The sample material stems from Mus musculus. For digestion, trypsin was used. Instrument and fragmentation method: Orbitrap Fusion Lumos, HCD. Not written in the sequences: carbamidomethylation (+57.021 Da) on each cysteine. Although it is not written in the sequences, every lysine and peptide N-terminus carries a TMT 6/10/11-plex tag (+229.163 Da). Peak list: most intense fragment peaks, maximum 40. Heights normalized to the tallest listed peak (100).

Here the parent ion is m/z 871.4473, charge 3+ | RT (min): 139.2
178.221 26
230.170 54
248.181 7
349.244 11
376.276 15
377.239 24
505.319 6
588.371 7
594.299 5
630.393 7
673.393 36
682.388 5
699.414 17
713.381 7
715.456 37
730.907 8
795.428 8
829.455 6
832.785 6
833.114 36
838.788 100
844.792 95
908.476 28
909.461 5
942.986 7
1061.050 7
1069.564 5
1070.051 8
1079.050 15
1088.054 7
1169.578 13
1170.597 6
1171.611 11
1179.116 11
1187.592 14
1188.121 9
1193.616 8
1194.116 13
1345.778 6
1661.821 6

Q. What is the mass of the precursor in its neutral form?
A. It is 2611.320 Da, since (m/z − 1.00728) × 3 gives that value.

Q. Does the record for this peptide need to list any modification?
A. Yes, this peptide carries phosphorylation on S4.

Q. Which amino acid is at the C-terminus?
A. It is lysine (K).

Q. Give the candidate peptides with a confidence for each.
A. FPRS[+79.9663]PEEDQQAFRPLEK (very high)

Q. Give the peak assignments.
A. tag ion = 230.170 | a1 = 349.244 | y1 = 376.276 | b1 = 377.239 | y2 = 505.319 | b3 = 630.393 | y9++ = 673.393 | b4-H3PO4 = 699.414 | y4 = 715.456 | y10++ = 730.907 | y11++ = 795.428 | precursor-H3PO4+++ = 838.788 | y13++ = 908.476 | y14-H3PO4++ = 942.986 | y16-H3PO4++ = 1069.564 | b16-H3PO4++ = 1070.051 | b8-H3PO4 = 1169.578 | y9 = 1345.778

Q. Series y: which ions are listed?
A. y1, y2, y4, y9, y10, y11 and y13.